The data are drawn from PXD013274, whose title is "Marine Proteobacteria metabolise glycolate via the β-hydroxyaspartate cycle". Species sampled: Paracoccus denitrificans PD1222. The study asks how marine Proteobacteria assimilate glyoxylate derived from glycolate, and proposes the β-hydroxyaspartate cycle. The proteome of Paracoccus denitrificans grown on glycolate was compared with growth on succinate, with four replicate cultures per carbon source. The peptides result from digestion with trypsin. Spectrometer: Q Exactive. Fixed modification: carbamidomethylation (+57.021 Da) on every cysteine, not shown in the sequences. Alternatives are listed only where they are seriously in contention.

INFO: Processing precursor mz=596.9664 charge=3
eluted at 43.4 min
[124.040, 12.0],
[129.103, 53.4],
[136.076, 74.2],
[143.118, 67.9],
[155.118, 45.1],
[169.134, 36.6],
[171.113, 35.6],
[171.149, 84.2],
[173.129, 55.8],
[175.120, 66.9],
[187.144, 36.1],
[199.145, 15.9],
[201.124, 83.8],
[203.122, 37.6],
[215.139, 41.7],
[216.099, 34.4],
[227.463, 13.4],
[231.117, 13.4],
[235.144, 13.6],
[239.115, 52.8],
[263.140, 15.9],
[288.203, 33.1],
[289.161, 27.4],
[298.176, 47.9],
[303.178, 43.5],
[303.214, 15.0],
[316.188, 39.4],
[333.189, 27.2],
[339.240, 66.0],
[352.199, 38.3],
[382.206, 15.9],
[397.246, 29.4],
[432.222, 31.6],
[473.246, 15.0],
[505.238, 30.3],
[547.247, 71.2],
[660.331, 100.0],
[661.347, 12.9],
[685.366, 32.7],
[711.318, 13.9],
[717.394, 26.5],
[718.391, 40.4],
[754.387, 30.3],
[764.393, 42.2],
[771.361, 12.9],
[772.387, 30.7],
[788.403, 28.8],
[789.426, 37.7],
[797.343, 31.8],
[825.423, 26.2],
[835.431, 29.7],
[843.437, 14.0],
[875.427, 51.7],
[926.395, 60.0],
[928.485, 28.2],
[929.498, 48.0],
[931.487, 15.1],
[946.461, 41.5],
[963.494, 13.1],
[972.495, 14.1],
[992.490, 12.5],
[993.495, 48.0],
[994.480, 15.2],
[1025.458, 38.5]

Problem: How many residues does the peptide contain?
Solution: Its length is 16 residues.

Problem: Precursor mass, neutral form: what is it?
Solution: Using (m/z − 1.00728) × 3, the mass is 1787.877 Da.

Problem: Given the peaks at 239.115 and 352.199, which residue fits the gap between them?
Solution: The distance between the peaks is 113.084, which fits the residue mass of leucine or isoleucine (L/I), 113.084.

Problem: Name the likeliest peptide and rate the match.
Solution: THLIGYSAASQIDEQR
Certainty: very strong, 99%
Next best: nothing close

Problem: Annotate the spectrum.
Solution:
imm. Y	136.08
y1	175.12
b2	239.12
y2	303.18
b3	352.20
y3	432.22
y4	547.25
y5	660.33
b6	685.37
b7-H2O	754.39
y6-NH3	771.36
b8-H2O	825.42
y15-H2O^2+	835.43
b8	843.44
y7	875.43
y8	946.46